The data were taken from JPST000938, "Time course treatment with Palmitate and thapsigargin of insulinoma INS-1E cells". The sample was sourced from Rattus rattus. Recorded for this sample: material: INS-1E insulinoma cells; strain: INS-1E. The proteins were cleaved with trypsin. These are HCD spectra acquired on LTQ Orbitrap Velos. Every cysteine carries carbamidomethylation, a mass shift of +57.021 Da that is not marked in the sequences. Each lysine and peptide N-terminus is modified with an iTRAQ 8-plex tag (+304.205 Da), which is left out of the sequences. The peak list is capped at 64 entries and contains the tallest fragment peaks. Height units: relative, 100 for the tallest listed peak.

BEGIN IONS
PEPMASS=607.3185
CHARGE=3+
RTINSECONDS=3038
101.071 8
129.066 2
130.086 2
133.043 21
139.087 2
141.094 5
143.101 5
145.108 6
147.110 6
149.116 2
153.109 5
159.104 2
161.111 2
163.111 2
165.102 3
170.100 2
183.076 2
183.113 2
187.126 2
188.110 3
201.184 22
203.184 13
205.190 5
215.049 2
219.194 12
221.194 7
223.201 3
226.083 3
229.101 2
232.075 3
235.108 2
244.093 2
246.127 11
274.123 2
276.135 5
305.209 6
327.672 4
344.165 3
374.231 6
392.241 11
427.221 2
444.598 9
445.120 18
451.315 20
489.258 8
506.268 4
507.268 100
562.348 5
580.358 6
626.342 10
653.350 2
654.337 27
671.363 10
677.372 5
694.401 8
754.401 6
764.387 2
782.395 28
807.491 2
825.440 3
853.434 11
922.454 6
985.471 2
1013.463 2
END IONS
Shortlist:
1. SDFQACLNEK (near certain)
Error: -3.2 ppm
Intensity explained: 63%
Neutral mass: 1818.934 Da
Ion assignments:
b2	507.268
b4	782.395
b3	654.337
Imm-C(cam)	133.043
y1	451.315
int CL-CO	246.127
b1	392.241
b5	853.434
a3	626.342
Imm-Q	101.071
y3	694.401
b2-H2O	489.258
y2	580.358
intact tag	305.209
a4	754.401
y3-NH3	677.372
y2-H2O	562.348
int FQ	276.135
int AC	232.075
int NE-H2O	226.083
a5	825.440
b6	1013.463
int NE	244.093
y4	807.491
b4-H2O	764.387
a6	985.471
int CL	274.123